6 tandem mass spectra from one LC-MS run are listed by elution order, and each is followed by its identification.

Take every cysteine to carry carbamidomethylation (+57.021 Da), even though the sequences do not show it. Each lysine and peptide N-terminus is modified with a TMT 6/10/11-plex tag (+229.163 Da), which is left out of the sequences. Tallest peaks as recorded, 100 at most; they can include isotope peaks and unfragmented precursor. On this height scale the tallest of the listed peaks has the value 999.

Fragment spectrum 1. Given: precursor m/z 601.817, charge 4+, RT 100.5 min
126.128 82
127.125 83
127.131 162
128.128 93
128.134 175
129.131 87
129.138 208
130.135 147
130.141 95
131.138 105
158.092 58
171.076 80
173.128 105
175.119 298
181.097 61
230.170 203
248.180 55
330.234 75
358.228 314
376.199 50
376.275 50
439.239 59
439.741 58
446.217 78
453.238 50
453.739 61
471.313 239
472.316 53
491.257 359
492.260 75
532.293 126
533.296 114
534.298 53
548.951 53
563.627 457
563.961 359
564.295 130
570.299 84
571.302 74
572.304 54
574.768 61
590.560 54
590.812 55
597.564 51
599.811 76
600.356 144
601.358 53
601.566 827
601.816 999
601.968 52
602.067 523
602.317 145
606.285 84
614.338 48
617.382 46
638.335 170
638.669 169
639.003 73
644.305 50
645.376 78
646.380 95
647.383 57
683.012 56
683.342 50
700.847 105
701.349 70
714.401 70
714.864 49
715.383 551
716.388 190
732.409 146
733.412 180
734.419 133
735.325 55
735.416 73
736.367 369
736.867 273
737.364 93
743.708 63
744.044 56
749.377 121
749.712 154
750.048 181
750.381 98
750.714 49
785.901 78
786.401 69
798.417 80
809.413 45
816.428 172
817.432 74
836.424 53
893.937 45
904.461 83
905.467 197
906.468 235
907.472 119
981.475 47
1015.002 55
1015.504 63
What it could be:
1. QLEDTVALRQEREDSTQR picked at isotope +1: firm, 99%
Explained intensity: 70%; Stretches of unproven order: E3-D4, V6-R9, Q10-E11, S15-Q17
Peak assignments: reporter = 126.128, reporter = 127.125, reporter = 127.131, reporter = 128.128, reporter = 128.134, reporter = 129.131, reporter = 129.138, reporter = 130.135, reporter = 130.141, reporter = 131.138, y1-17 = 158.092, y1 = 175.119, tag ion = 230.170, a1 = 330.234, b1 = 358.228, y7(2+) = 446.217, b2 = 471.313, b2+i = 472.316, y4 = 491.257, y4+i = 492.260, y14(3+) = 563.627, y14(3+)+i = 563.961, y14(3+)+2i = 564.295, y9(2+) = 574.768, p(4+) = 601.566, p(4+)+i = 601.816, p(4+)+2i = 602.067, p(4+)+3i = 602.317, y5 = 606.285, b14(3+) = 638.335, b14(3+)+i = 638.669, b14(3+)+2i = 639.003, y10-17(2+) = 644.305, y11-17(2+) = 700.847, y11-17(2+)+i = 701.349, b4 = 715.383, b4+i = 716.388, y6 = 735.325, y12-17(2+) = 736.367, y12-17(2+)+i = 736.867, y12-17(2+)+2i = 737.364, b17(3+) = 743.708, b17(3+)+i = 744.044, y13-17(2+) = 785.901, y13-17(2+)+i = 786.401, b5-18 = 798.417, b5 = 816.428, b5+i = 817.432, y14-17(2+) = 836.424, y15-17(2+) = 893.937, y17-17(2+) = 1015.002, y17-17(2+)+i = 1015.504

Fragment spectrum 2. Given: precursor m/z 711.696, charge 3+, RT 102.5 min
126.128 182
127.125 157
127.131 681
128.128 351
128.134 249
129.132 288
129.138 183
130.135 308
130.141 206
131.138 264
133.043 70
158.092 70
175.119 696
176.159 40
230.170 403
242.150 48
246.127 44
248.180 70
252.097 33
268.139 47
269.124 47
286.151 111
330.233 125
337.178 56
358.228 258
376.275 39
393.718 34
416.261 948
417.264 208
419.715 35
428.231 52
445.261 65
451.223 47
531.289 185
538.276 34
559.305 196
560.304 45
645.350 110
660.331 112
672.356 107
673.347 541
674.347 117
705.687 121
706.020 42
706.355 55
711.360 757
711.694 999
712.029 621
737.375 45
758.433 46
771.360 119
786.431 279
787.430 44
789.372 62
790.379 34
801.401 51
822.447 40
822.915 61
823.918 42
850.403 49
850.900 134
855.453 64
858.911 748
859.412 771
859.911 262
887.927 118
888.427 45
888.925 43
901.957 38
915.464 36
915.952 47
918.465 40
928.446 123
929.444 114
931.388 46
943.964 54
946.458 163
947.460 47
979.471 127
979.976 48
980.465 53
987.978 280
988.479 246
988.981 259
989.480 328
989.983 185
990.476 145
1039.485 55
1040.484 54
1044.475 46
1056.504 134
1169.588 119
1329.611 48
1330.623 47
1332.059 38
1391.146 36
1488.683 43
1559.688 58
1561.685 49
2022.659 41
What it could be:
1. QSNNLCLQREEDLQR picked at isotope +1: firm, 99%
Explained intensity: 81%; Stretches of unproven order: L7-R9, L13-Q14
Peak assignments: reporter = 126.128, reporter = 127.125, reporter = 127.131, reporter = 128.128, reporter = 128.134, reporter = 129.132, reporter = 129.138, reporter = 130.135, reporter = 130.141, reporter = 131.138, C(cam) immonium = 133.043, y1-17 = 158.092, y1 = 175.119, tag ion = 230.170, internal LQ = 242.150, y2-17 = 286.151, a1 = 330.233, b1 = 358.228, y3 = 416.261, y3+i = 417.264, b2-17 = 428.231, b2 = 445.261, y4 = 531.289, b3 = 559.305, b3+i = 560.304, a4 = 645.350, y5 = 660.331, b9(2+) = 672.356, b4 = 673.347, b4+i = 674.347, p-17(3+) = 705.687, p-17(3+)+i = 706.020, p-17(3+)+2i = 706.355, p(3+) = 711.360, p(3+)+i = 711.694, p(3+)+2i = 712.029, a5 = 758.433, y6-18 = 771.360, b5 = 786.431, b5+i = 787.430, y6 = 789.372, y6+i = 790.379, b11(2+) = 801.401, b12-17(2+) = 850.403, b12-17(2+)+i = 850.900, b12(2+) = 858.911, b12(2+)+i = 859.412, b12(2+)+2i = 859.911, y14(2+) = 887.927, y14(2+)+i = 888.427, y14(2+)+2i = 888.925, a6 = 918.465, b6-18 = 928.446, b6-18+i = 929.444, b6 = 946.458, b6+i = 947.460, y8-17 = 1056.504, b8-18 = 1169.588, y10-17 = 1329.611, y10-17+i = 1330.623

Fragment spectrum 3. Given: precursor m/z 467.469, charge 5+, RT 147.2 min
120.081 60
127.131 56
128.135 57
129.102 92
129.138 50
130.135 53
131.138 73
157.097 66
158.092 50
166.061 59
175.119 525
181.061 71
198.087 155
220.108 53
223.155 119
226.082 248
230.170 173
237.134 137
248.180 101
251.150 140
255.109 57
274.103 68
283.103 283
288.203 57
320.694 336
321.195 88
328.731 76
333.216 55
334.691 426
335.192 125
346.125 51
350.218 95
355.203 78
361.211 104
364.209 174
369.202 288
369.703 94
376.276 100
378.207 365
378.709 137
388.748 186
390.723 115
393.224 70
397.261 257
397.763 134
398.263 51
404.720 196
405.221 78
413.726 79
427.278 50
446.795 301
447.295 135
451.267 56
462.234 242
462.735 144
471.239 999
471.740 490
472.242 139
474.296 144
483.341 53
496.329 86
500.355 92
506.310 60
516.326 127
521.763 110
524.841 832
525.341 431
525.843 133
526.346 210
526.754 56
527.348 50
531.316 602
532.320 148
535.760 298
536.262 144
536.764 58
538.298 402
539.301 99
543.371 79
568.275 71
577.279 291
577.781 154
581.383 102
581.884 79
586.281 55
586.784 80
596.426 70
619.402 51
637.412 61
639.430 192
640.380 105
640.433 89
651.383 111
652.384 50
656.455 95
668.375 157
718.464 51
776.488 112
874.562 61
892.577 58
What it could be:
1. MLGHSADETIGVVHLVLRR picked at isotope +1: firm, 99%
Explained intensity: 76%; Stretches of unproven order: V16-R18
Peak assignments: reporter = 127.131, reporter = 128.135, internal GV-28 = 129.102, reporter = 129.138, reporter = 130.135, reporter = 131.138, internal GV = 157.097, y1-17 = 158.092, y1 = 175.119, internal HL-28 = 223.155, tag ion = 230.170, internal VH = 237.134, internal HL = 251.150, internal SAD = 274.103, y5(2+) = 328.731, a1 = 333.216, b4(2+) = 334.691, b4(2+)+i = 335.192, internal DET = 346.125, internal VHL = 350.218, b1 = 361.211, b5-18(2+) = 369.202, b5-18(2+)+i = 369.703, b5(2+) = 378.207, b5(2+)+i = 378.709, y6-17(2+) = 388.748, internal GVVH = 393.224, y6(2+) = 397.261, y6(2+)+i = 397.763, y6(2+)+2i = 398.263, b6-18(2+) = 404.720, b6-18(2+)+i = 405.221, b6(2+) = 413.726, y3-17 = 427.278, y7(2+) = 446.795, y7(2+)+i = 447.295, b7-18(2+) = 462.234, b7-18(2+)+i = 462.735, b7(2+) = 471.239, b7(2+)+i = 471.740, b7(2+)+2i = 472.242, b2 = 474.296, y8(2+) = 496.329, y9-17(2+) = 516.326, y9(2+) = 524.841, y9(2+)+i = 525.341, y9(2+)+2i = 525.843, b8-18(2+) = 526.754, b3 = 531.316, b3+i = 532.320, b8(2+) = 535.760, b8(2+)+i = 536.262, b8(2+)+2i = 536.764, y4 = 543.371, b9-18(2+) = 577.279, b9-18(2+)+i = 577.781, y10(2+) = 581.383, y10(2+)+i = 581.884, b9(2+) = 586.281, b9(2+)+i = 586.784, y5-17 = 639.430, a4 = 640.380, y5-17+i = 640.433, y5 = 656.455, b4 = 668.375, y6-17 = 776.488, y7 = 892.577

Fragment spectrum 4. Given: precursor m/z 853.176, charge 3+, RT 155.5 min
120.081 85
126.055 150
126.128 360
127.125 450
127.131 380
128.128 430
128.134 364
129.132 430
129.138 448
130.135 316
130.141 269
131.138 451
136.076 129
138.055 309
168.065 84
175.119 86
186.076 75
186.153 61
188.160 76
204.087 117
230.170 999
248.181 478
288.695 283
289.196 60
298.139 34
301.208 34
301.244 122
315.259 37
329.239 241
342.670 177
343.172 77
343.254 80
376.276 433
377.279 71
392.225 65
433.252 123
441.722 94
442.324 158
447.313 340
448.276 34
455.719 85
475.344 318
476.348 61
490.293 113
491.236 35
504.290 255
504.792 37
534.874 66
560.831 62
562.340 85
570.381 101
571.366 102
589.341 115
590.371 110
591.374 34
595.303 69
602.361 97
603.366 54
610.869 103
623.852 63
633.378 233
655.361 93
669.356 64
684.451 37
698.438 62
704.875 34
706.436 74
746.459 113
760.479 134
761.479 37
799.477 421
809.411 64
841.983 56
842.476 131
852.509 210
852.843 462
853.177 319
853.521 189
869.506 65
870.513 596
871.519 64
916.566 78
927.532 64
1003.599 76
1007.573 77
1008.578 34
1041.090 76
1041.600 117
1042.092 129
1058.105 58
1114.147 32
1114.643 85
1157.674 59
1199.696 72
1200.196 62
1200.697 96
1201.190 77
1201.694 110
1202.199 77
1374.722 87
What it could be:
1. VIQQGNRPGLIYNIGIDVK picked at isotope +2: firm, 99%
Explained intensity: 57%; Stretches of unproven order: G5-N6, R7-N13, G15-I16
Peak assignments: reporter = 126.128, reporter = 127.125, reporter = 127.131, reporter = 128.128, reporter = 128.134, reporter = 129.132, reporter = 129.138, reporter = 130.135, reporter = 130.141, reporter = 131.138, Y immonium = 136.076, tag ion = 230.170, a1 = 301.244, b1 = 329.239, y1 = 376.276, y1+i = 377.279, b2 = 442.324, y2 = 475.344, y2+i = 476.348, b3 = 570.381, y3 = 590.371, y3+i = 591.374, b4 = 698.438, y5 = 760.479, y5+i = 761.479, b13(2+) = 841.983, p(3+) = 852.509, p(3+)+i = 852.843, p(3+)+2i = 853.177, b6 = 869.506, b6+i = 870.513, b6+2i = 871.519, b17(2+) = 1041.090, b17(2+)+i = 1041.600, b17(2+)+2i = 1042.092, y18(2+) = 1114.147, y18(2+)+i = 1114.643

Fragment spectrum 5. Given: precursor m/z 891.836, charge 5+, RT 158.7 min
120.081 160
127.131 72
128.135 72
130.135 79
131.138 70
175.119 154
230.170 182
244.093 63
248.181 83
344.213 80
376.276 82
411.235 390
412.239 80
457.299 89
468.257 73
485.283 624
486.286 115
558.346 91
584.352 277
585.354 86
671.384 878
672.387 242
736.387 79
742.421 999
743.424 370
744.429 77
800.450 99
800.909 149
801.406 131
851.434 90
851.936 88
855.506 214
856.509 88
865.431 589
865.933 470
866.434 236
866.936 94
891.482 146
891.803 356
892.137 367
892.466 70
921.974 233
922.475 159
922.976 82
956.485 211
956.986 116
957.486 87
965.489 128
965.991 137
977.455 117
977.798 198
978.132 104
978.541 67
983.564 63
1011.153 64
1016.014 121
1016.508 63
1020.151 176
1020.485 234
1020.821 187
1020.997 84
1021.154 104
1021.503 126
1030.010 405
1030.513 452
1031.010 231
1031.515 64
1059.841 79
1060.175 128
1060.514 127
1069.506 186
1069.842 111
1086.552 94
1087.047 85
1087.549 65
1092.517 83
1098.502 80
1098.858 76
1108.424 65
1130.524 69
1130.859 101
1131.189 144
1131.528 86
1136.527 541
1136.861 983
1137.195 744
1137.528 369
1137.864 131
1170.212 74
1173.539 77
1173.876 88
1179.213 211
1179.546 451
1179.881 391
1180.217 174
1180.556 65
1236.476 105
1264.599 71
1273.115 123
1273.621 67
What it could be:
1. NLTANGVASREEEEISELQEDDRDQFSDQLASVGM[Oxidation]LGR picked at isotope +1: good, 85%
2. anything else: speculative, 15%
Explained intensity: 75%; Stretches of unproven order: A4-G6, V7-E12, Q19-Q25, F26-D28, L30-G37
Peak assignments: F immonium = 120.081, reporter = 127.131, reporter = 128.135, reporter = 130.135, reporter = 131.138, y1 = 175.119, tag ion = 230.170, b1 = 344.213, b2 = 457.299, y5-64 = 485.283, y5-64+i = 486.286, b3 = 558.346, y6-64 = 584.352, y6-64+i = 585.354, y7-64 = 671.384, y7-64+i = 672.387, b12(2+) = 736.387, y8-64 = 742.421, y8-64+i = 743.424, y8-64+2i = 744.429, b6 = 800.450, b13(2+) = 800.909, b13(2+)+i = 801.406, y9-64 = 855.506, y9-64+i = 856.509, b14(2+) = 865.431, b14(2+)+i = 865.933, b14(2+)+2i = 866.434, b14(2+)+3i = 866.936, b15(2+) = 921.974, b15(2+)+i = 922.475, b15(2+)+2i = 922.976, b16-18(2+) = 956.485, b16-18(2+)+i = 956.986, b16-18(2+)+2i = 957.486, b16(2+) = 965.489, b16(2+)+i = 965.991, y10-64 = 983.564, b25(3+) = 1020.151, b25(3+)+i = 1020.485, b25(3+)+2i = 1020.821, b25(3+)+3i = 1021.154, b17-17(2+) = 1021.503, b17(2+) = 1030.010, b17(2+)+i = 1030.513, b17(2+)+2i = 1031.010, b17(2+)+3i = 1031.515, b18(2+) = 1086.552, b18(2+)+i = 1087.047, b18(2+)+2i = 1087.549, b28(3+) = 1136.527, b28(3+)+i = 1136.861, b28(3+)+2i = 1137.195, b28(3+)+3i = 1137.528, b29(3+) = 1179.213, b29(3+)+i = 1179.546, b29(3+)+2i = 1179.881, b29(3+)+3i = 1180.217

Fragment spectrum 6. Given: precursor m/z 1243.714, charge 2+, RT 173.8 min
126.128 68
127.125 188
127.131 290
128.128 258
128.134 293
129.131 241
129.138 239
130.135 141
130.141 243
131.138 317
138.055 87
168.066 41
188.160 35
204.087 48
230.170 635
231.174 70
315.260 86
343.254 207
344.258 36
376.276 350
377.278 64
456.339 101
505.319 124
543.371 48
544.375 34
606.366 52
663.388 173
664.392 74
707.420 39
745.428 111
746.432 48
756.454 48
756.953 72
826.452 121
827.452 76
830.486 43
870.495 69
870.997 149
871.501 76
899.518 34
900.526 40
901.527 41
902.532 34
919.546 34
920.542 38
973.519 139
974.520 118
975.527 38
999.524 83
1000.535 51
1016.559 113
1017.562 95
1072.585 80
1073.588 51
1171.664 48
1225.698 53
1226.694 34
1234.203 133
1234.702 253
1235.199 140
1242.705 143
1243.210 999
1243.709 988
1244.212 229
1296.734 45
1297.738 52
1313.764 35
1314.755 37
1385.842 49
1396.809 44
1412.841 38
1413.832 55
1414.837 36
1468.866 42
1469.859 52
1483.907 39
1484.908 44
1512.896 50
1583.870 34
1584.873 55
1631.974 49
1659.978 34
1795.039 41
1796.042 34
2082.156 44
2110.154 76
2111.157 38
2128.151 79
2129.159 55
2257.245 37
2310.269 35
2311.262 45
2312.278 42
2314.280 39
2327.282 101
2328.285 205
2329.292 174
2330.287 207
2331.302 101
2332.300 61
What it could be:
1. IISSDRDLLAVVFYGTEK picked at isotope +2: firm, 99%
Explained intensity: 80%; Stretches of unproven order: S4-D5, L8-A10
Peak assignments: reporter = 126.128, reporter = 127.125, reporter = 127.131, reporter = 128.128, reporter = 128.134, reporter = 129.131, reporter = 129.138, reporter = 130.135, reporter = 130.141, reporter = 131.138, tag ion = 230.170, tag ion+i = 231.174, a1 = 315.260, b1 = 343.254, b1+i = 344.258, y1 = 376.276, y1+i = 377.278, b2 = 456.339, y2 = 505.319, b3 = 543.371, b3+i = 544.375, y3 = 606.366, y4 = 663.388, y4+i = 664.392, b5 = 745.428, b5+i = 746.432, b12(2+) = 756.454, b12(2+)+i = 756.953, y5 = 826.452, y5+i = 827.452, y13(2+) = 870.495, y13(2+)+i = 870.997, y13(2+)+2i = 871.501, b6 = 901.527, b6+i = 902.532, y6 = 973.519, y6+i = 974.520, y6+2i = 975.527, b7-17 = 999.524, b7-17+i = 1000.535, b7 = 1016.559, b7+i = 1017.562, y7 = 1072.585, y7+i = 1073.588, y8 = 1171.664, b9-17 = 1225.698, b9-17+i = 1226.694, p-17(2+) = 1234.203, p-17(2+)+i = 1234.702, p-17(2+)+2i = 1235.199, p(2+) = 1242.705, p(2+)+i = 1243.210, p(2+)+2i = 1243.709, p(2+)+3i = 1244.212, b10-17 = 1296.734, b10-17+i = 1297.738, b10 = 1313.764, b11 = 1412.841, b11+i = 1413.832, b11+2i = 1414.837, y11 = 1468.866, y11+i = 1469.859

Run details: Source organism: Homo sapiens. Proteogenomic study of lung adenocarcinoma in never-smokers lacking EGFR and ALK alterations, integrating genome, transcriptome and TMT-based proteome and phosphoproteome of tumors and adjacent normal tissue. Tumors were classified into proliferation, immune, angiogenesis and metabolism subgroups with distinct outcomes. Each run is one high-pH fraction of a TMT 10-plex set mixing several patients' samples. Conditions of this sample: material: lung tissue; clinical group: never-smoker lung adenocarcinoma without EGFR or ALK alteration; extract: tryptic peptides, high-pH reversed-phase fraction, global proteome; fraction: 19. Digestion of the proteins employed trypsin. Acquisition: HCD on Q Exactive.